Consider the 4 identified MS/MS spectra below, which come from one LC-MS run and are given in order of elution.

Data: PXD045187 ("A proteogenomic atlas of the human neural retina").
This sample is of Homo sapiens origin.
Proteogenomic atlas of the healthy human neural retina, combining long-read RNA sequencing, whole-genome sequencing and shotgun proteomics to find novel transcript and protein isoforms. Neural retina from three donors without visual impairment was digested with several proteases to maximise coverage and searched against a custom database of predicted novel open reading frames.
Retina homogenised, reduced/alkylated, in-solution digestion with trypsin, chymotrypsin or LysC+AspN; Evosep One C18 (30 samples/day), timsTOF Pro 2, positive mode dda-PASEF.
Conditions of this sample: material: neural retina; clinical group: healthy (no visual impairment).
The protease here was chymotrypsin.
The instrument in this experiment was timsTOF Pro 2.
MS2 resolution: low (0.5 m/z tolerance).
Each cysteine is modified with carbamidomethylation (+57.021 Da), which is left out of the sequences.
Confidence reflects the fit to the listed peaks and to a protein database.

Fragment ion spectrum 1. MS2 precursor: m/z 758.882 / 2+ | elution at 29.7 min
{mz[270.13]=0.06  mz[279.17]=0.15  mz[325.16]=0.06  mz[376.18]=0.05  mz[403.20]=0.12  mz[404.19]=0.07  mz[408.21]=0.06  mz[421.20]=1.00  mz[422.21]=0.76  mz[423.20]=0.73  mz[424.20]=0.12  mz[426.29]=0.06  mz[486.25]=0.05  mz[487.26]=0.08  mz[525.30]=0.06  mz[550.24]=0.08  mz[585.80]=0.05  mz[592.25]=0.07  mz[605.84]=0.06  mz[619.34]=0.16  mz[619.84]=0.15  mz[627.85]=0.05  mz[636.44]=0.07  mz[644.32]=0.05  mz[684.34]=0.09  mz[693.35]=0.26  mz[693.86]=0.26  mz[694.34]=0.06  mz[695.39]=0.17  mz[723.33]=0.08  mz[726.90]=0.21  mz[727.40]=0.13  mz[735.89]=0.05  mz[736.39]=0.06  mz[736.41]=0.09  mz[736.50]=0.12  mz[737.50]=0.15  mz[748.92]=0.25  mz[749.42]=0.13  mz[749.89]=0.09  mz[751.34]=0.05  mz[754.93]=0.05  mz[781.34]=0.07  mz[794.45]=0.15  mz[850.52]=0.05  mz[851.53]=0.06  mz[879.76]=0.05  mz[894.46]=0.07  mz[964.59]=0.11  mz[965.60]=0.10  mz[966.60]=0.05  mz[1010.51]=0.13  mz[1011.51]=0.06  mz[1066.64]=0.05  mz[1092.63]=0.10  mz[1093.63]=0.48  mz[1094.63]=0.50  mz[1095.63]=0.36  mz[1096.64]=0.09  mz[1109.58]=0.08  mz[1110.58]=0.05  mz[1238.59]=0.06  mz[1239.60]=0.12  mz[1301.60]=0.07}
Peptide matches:
1) SKPPEGVVSEVEM(ox)L	highly likely
Peak annotations:
{mz[270.13]=0.06 [unassigned]  mz[279.17]=0.15 [y(2)+]  mz[325.16]=0.06 [unassigned]  mz[376.18]=0.05 [unassigned]  mz[403.20]=0.12 [unassigned]  mz[404.19]=0.07 [unassigned]  mz[408.21]=0.06 [y(3)+]  mz[421.20]=1.00 [unassigned]  mz[422.21]=0.76 [unassigned]  mz[423.20]=0.73 [unassigned]  mz[424.20]=0.12 [unassigned]  mz[426.29]=0.06 [unassigned]  mz[486.25]=0.05 [unassigned]  mz[487.26]=0.08 [unassigned]  mz[525.30]=0.06 [unassigned]  mz[550.24]=0.08 [unassigned]  mz[585.80]=0.05 [unassigned]  mz[592.25]=0.07 [unassigned]  mz[605.84]=0.06 [unassigned]  mz[619.34]=0.16 [unassigned]  mz[619.84]=0.15 [b(12)++]  mz[627.85]=0.05 [unassigned]  mz[636.44]=0.07 [y(5)+]  mz[644.32]=0.05 [unassigned]  mz[684.34]=0.09 [unassigned]  mz[693.35]=0.26 [b(13)++]  mz[693.86]=0.26 [unassigned]  mz[694.34]=0.06 [unassigned]  mz[695.39]=0.17 [b(7)+]  mz[723.33]=0.08 [y(6)+]  mz[726.90]=0.21 [unassigned]  mz[727.40]=0.13 [unassigned]  mz[735.89]=0.05 [unassigned]  mz[736.39]=0.06 [unassigned]  mz[736.41]=0.09 [unassigned]  mz[736.50]=0.12 [unassigned]  mz[737.50]=0.15 [unassigned]  mz[748.92]=0.25 [unassigned]  mz[749.42]=0.13 [unassigned]  mz[749.89]=0.09 [unassigned]  mz[751.34]=0.05 [unassigned]  mz[754.93]=0.05 [unassigned]  mz[781.34]=0.07 [unassigned]  mz[794.45]=0.15 [b(8)+]  mz[850.52]=0.05 [unassigned]  mz[851.53]=0.06 [unassigned]  mz[879.76]=0.05 [unassigned]  mz[894.46]=0.07 [unassigned]  mz[964.59]=0.11 [unassigned]  mz[965.60]=0.10 [unassigned]  mz[966.60]=0.05 [unassigned]  mz[1010.51]=0.13 [b(10)+]  mz[1011.51]=0.06 [b(10)+ iso1]  mz[1066.64]=0.05 [unassigned]  mz[1092.63]=0.10 [b(11)-NH3+]  mz[1093.63]=0.48 [unassigned]  mz[1094.63]=0.50 [unassigned]  mz[1095.63]=0.36 [unassigned]  mz[1096.64]=0.09 [unassigned]  mz[1109.58]=0.08 [b(11)+]  mz[1110.58]=0.05 [b(11)+ iso1]  mz[1238.59]=0.06 [b(12)+]  mz[1239.60]=0.12 [unassigned]  mz[1301.60]=0.07 [y(12)+]}

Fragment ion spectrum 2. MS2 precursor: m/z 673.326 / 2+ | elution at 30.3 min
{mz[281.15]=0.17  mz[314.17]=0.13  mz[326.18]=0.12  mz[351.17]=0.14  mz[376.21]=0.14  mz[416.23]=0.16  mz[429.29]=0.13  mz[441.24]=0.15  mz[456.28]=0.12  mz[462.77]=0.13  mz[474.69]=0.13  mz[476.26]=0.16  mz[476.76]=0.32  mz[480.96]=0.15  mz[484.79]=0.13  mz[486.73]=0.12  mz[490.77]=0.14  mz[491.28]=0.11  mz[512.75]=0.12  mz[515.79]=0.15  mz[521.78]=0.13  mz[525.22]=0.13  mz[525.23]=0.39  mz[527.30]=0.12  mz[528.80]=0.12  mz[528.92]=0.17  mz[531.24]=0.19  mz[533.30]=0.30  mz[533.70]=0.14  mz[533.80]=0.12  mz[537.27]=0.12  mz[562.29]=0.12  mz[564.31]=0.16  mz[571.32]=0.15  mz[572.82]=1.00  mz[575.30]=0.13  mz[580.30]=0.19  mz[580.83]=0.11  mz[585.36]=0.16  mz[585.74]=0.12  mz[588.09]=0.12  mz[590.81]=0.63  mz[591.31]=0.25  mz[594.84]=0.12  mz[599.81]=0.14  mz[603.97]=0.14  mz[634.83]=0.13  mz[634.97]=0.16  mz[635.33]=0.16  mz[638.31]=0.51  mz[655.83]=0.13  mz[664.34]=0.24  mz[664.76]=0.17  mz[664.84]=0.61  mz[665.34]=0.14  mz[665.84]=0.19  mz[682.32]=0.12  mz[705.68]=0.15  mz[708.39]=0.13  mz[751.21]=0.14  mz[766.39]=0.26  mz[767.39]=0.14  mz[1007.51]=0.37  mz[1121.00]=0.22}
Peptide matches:
1) SNHGEIKWIDF	almost certain
Peak annotations:
{mz[281.15]=0.17 [y(2)+]  mz[314.17]=0.13 [unassigned]  mz[326.18]=0.12 [unassigned]  mz[351.17]=0.14 [unassigned]  mz[376.21]=0.14 [y(3)-H2O+]  mz[416.23]=0.16 [unassigned]  mz[429.29]=0.13 [unassigned]  mz[441.24]=0.15 [unassigned]  mz[456.28]=0.12 [unassigned]  mz[462.77]=0.13 [unassigned]  mz[474.69]=0.13 [unassigned]  mz[476.26]=0.16 [unassigned]  mz[476.76]=0.32 [b(8)++]  mz[480.96]=0.15 [unassigned]  mz[484.79]=0.13 [unassigned]  mz[486.73]=0.12 [unassigned]  mz[490.77]=0.14 [unassigned]  mz[491.28]=0.11 [unassigned]  mz[512.75]=0.12 [unassigned]  mz[515.79]=0.15 [unassigned]  mz[521.78]=0.13 [unassigned]  mz[525.22]=0.13 [unassigned]  mz[525.23]=0.39 [b(5)+]  mz[527.30]=0.12 [unassigned]  mz[528.80]=0.12 [unassigned]  mz[528.92]=0.17 [unassigned]  mz[531.24]=0.19 [unassigned]  mz[533.30]=0.30 [b(9)++]  mz[533.70]=0.14 [unassigned]  mz[533.80]=0.12 [unassigned]  mz[537.27]=0.12 [unassigned]  mz[562.29]=0.12 [y(4)-H2O+]  mz[564.31]=0.16 [unassigned]  mz[571.32]=0.15 [unassigned]  mz[572.82]=1.00 [y(9)++]  mz[575.30]=0.13 [unassigned]  mz[580.30]=0.19 [y(4)+]  mz[580.83]=0.11 [unassigned]  mz[585.36]=0.16 [unassigned]  mz[585.74]=0.12 [unassigned]  mz[588.09]=0.12 [unassigned]  mz[590.81]=0.63 [b(10)++]  mz[591.31]=0.25 [unassigned]  mz[594.84]=0.12 [unassigned]  mz[599.81]=0.14 [unassigned]  mz[603.97]=0.14 [unassigned]  mz[634.83]=0.13 [unassigned]  mz[634.97]=0.16 [unassigned]  mz[635.33]=0.16 [unassigned]  mz[638.31]=0.51 [b(6)+]  mz[655.83]=0.13 [unassigned]  mz[664.34]=0.24 [p-H2O++]  mz[664.76]=0.17 [unassigned]  mz[664.84]=0.61 [unassigned]  mz[665.34]=0.14 [unassigned]  mz[665.84]=0.19 [unassigned]  mz[682.32]=0.12 [unassigned]  mz[705.68]=0.15 [unassigned]  mz[708.39]=0.13 [y(5)+]  mz[751.21]=0.14 [unassigned]  mz[766.39]=0.26 [b(7)+]  mz[767.39]=0.14 [b(7)+ iso1]  mz[1007.51]=0.37 [y(8)+]  mz[1121.00]=0.22 [unassigned]}

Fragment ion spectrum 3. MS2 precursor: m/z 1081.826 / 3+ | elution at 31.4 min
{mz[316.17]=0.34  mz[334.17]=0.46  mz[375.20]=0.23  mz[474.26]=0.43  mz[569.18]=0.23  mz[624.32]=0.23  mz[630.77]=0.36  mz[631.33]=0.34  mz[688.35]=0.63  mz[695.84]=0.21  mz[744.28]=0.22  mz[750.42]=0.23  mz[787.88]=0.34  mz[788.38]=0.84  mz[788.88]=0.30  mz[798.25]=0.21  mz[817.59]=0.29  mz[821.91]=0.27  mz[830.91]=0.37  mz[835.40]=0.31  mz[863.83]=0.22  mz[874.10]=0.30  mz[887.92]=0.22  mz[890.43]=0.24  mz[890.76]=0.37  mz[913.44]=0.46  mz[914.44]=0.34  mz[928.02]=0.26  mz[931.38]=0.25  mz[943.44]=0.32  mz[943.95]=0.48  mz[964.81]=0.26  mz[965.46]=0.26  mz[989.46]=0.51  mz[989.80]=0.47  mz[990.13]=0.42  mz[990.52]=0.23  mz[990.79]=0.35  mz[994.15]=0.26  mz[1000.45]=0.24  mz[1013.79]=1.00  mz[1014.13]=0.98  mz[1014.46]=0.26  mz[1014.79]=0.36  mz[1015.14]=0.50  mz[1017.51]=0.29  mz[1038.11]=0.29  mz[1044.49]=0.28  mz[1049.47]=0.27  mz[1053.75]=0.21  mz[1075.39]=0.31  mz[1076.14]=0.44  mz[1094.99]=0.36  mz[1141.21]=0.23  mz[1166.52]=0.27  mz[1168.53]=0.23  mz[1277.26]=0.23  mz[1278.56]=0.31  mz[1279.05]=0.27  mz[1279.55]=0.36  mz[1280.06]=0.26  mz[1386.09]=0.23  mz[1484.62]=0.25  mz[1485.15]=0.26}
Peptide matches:
1) NYPVPVRDDGNMPDVPSHPQDPQGPSLEW	highly likely
Peak annotations:
{mz[316.17]=0.34 [unassigned]  mz[334.17]=0.46 [y(2)+]  mz[375.20]=0.23 [b(3)+]  mz[474.26]=0.43 [b(4)+]  mz[569.18]=0.23 [unassigned]  mz[624.32]=0.23 [unassigned]  mz[630.77]=0.36 [unassigned]  mz[631.33]=0.34 [y(5)+]  mz[688.35]=0.63 [y(6)+]  mz[695.84]=0.21 [y(12)++]  mz[744.28]=0.22 [unassigned]  mz[750.42]=0.23 [unassigned]  mz[787.88]=0.34 [y(14)++]  mz[788.38]=0.84 [unassigned]  mz[788.88]=0.30 [unassigned]  mz[798.25]=0.21 [unassigned]  mz[817.59]=0.29 [unassigned]  mz[821.91]=0.27 [unassigned]  mz[830.91]=0.37 [unassigned]  mz[835.40]=0.31 [b(15)++]  mz[863.83]=0.22 [unassigned]  mz[874.10]=0.30 [unassigned]  mz[887.92]=0.22 [unassigned]  mz[890.43]=0.24 [unassigned]  mz[890.76]=0.37 [unassigned]  mz[913.44]=0.46 [y(8)+]  mz[914.44]=0.34 [y(8)+ iso1]  mz[928.02]=0.26 [unassigned]  mz[931.38]=0.25 [unassigned]  mz[943.44]=0.32 [y(17)++]  mz[943.95]=0.48 [unassigned]  mz[964.81]=0.26 [unassigned]  mz[965.46]=0.26 [unassigned]  mz[989.46]=0.51 [y(27)+++]  mz[989.80]=0.47 [unassigned]  mz[990.13]=0.42 [unassigned]  mz[990.52]=0.23 [unassigned]  mz[990.79]=0.35 [unassigned]  mz[994.15]=0.26 [unassigned]  mz[1000.45]=0.24 [y(18)-NH3++ or y(18)-H2O++]  mz[1013.79]=1.00 [b(28)+++]  mz[1014.13]=0.98 [unassigned]  mz[1014.46]=0.26 [unassigned]  mz[1014.79]=0.36 [unassigned]  mz[1015.14]=0.50 [unassigned]  mz[1017.51]=0.29 [unassigned]  mz[1038.11]=0.29 [unassigned]  mz[1044.49]=0.28 [b(19)++]  mz[1049.47]=0.27 [unassigned]  mz[1053.75]=0.21 [unassigned]  mz[1075.39]=0.31 [unassigned]  mz[1076.14]=0.44 [p-H2O+++]  mz[1094.99]=0.36 [y(20)++]  mz[1141.21]=0.23 [unassigned]  mz[1166.52]=0.27 [b(21)++]  mz[1168.53]=0.23 [unassigned]  mz[1277.26]=0.23 [unassigned]  mz[1278.56]=0.31 [b(23)++]  mz[1279.05]=0.27 [unassigned]  mz[1279.55]=0.36 [unassigned]  mz[1280.06]=0.26 [unassigned]  mz[1386.09]=0.23 [y(25)++]  mz[1484.62]=0.25 [unassigned]  mz[1485.15]=0.26 [unassigned]}

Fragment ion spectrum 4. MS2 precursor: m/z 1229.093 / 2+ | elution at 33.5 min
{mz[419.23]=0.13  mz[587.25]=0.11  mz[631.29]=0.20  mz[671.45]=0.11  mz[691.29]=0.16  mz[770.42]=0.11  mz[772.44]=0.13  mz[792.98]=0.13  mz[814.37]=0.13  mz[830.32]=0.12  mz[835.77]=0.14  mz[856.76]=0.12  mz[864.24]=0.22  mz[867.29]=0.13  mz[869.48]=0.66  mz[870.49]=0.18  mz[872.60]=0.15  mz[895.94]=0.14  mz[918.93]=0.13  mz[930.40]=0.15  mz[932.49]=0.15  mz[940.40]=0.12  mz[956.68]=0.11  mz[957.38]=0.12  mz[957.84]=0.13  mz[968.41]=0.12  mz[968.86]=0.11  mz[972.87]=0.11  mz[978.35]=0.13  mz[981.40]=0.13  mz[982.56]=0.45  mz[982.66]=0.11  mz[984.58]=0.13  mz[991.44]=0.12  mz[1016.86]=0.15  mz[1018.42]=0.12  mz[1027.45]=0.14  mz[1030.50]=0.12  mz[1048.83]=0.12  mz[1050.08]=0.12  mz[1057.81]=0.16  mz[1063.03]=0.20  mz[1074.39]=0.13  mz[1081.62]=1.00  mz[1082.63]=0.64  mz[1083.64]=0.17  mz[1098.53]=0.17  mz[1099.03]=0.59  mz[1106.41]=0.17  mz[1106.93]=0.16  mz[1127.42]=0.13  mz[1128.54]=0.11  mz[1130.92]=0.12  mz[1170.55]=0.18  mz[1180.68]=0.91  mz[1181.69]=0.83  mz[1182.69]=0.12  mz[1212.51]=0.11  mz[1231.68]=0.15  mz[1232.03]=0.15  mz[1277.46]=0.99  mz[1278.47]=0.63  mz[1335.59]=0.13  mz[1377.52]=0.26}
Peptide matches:
1) TLQRGDVVLVVPSDSEADQDAGW	almost certain
Peak annotations:
{mz[419.23]=0.13 [unassigned]  mz[587.25]=0.11 [unassigned]  mz[631.29]=0.20 [unassigned]  mz[671.45]=0.11 [b(6)+]  mz[691.29]=0.16 [y(6)+]  mz[770.42]=0.11 [b(7)+]  mz[772.44]=0.13 [unassigned]  mz[792.98]=0.13 [unassigned]  mz[814.37]=0.13 [unassigned]  mz[830.32]=0.12 [unassigned]  mz[835.77]=0.14 [unassigned]  mz[856.76]=0.12 [unassigned]  mz[864.24]=0.22 [unassigned]  mz[867.29]=0.13 [unassigned]  mz[869.48]=0.66 [b(8)+]  mz[870.49]=0.18 [b(8)+ iso1]  mz[872.60]=0.15 [unassigned]  mz[895.94]=0.14 [unassigned]  mz[918.93]=0.13 [unassigned]  mz[930.40]=0.15 [unassigned]  mz[932.49]=0.15 [unassigned]  mz[940.40]=0.12 [unassigned]  mz[956.68]=0.11 [unassigned]  mz[957.38]=0.12 [unassigned]  mz[957.84]=0.13 [unassigned]  mz[968.41]=0.12 [unassigned]  mz[968.86]=0.11 [unassigned]  mz[972.87]=0.11 [unassigned]  mz[978.35]=0.13 [y(9)+]  mz[981.40]=0.13 [unassigned]  mz[982.56]=0.45 [b(9)+]  mz[982.66]=0.11 [unassigned]  mz[984.58]=0.13 [unassigned]  mz[991.44]=0.12 [unassigned]  mz[1016.86]=0.15 [unassigned]  mz[1018.42]=0.12 [unassigned]  mz[1027.45]=0.14 [unassigned]  mz[1030.50]=0.12 [unassigned]  mz[1048.83]=0.12 [unassigned]  mz[1050.08]=0.12 [unassigned]  mz[1057.81]=0.16 [unassigned]  mz[1063.03]=0.20 [unassigned]  mz[1074.39]=0.13 [unassigned]  mz[1081.62]=1.00 [b(10)+]  mz[1082.63]=0.64 [b(10)+ iso1]  mz[1083.64]=0.17 [unassigned]  mz[1098.53]=0.17 [unassigned]  mz[1099.03]=0.59 [b(21)++]  mz[1106.41]=0.17 [unassigned]  mz[1106.93]=0.16 [unassigned]  mz[1127.42]=0.13 [unassigned]  mz[1128.54]=0.11 [unassigned]  mz[1130.92]=0.12 [unassigned]  mz[1170.55]=0.18 [unassigned]  mz[1180.68]=0.91 [b(11)+]  mz[1181.69]=0.83 [b(11)+ iso1]  mz[1182.69]=0.12 [unassigned]  mz[1212.51]=0.11 [unassigned]  mz[1231.68]=0.15 [unassigned]  mz[1232.03]=0.15 [unassigned]  mz[1277.46]=0.99 [y(12)+]  mz[1278.47]=0.63 [y(12)+ iso1]  mz[1335.59]=0.13 [unassigned]  mz[1377.52]=0.26 [unassigned]}